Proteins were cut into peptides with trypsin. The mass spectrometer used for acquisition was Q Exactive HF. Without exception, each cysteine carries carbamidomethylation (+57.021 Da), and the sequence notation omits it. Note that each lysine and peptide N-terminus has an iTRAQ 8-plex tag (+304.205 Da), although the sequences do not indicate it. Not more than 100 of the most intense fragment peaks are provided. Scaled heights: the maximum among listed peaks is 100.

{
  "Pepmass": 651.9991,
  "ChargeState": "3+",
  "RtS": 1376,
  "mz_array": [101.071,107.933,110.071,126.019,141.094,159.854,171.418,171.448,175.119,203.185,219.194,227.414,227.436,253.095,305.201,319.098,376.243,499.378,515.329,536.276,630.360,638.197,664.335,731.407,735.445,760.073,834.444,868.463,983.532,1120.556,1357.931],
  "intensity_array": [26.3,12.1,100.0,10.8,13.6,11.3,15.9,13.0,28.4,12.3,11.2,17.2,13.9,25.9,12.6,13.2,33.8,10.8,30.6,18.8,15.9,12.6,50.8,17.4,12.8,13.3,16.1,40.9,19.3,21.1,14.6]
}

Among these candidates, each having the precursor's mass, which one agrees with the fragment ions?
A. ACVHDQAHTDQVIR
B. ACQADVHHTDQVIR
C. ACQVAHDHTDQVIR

Answer: C

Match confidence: secure, 99%
Ions assigned: y1 +R 175.119, y4 +QVI 515.329, y5 +D 630.360, y6 +T 731.407, y7 +H 868.463, y9 +HD 1120.556, b1 +A 376.243, b2 +C 536.276, b3 +Q 664.335, b5 +VA 834.444, internal-HD 253.095, Q immonium 101.071, H immonium 110.071